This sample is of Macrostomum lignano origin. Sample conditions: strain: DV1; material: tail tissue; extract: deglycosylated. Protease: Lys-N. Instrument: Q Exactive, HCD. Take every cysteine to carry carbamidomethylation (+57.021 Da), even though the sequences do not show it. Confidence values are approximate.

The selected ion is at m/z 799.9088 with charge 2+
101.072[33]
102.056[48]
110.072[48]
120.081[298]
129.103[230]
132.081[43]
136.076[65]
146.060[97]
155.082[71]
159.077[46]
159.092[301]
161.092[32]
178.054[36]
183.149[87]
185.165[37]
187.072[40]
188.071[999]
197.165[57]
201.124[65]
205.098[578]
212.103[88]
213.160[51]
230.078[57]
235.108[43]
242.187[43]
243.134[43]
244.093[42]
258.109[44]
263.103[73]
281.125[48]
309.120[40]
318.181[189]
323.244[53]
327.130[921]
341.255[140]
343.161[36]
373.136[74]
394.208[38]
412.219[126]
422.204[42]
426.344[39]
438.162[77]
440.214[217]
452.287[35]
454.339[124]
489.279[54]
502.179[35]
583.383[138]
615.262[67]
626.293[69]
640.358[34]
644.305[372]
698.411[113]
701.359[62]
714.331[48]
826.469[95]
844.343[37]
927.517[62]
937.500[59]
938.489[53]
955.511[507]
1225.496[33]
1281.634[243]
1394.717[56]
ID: KLVLEDQEPGGDLW
P(correct): 0.99
Also possible: none found
Formula: C72H111N17O24; Bond coverage: 9 of 13; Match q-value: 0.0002; Precursor neutral mass: 1597.803 Da; Order taken from the database: K1-L2, P9-D12
Peak labels: imm Q at 101.072; imm E at 102.056; imm W at 159.092; y1 at 205.098; int(PGG) at 212.103; int(GGD) at 230.078; b2 at 242.187; y2 at 318.181; b3-H2O at 323.244; int(PGGD) at 327.130; b3 at 341.255; int(GGDL) at 343.161; int(EDQ) at 373.136; a4 at 426.344; int(PGGDL) at 440.214; b4 at 454.339; int(EDQE) at 502.179; b5 at 583.383; y6-H2O at 626.293; y6 at 644.305; b6 at 698.411; b7 at 826.469; a8 at 927.517; b8-H2O at 937.500; b8-NH3 at 938.489; b8 at 955.511; b12 at 1281.634; b13 at 1394.717